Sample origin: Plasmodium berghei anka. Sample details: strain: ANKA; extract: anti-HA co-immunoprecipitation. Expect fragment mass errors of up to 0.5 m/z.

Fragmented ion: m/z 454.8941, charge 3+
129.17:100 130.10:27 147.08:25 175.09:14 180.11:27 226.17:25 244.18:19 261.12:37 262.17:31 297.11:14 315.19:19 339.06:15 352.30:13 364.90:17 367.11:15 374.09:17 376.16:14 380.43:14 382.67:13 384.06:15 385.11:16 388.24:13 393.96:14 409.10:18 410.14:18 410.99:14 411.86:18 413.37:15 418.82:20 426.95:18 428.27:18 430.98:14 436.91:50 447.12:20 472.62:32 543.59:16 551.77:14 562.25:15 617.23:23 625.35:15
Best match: IM[Oxidation]NNEKNEINK
Est. probability: 0.99
Formula: C55H95N17O21S | Calculated monoisotopic mass: 1361.6609 Da | Intensity explained: 27% | Bond coverage: 3 of 10 | Measured neutral mass: 1361.660 Da
Ion assignments: {"147.08": "y1", "617.23": "y5", "625.35": "y10^2", "129.17": "y1-H2O", "261.12": "y2 or b2", "374.09": "y3 or b6^2", "551.77": "y9^2 or b9^2"}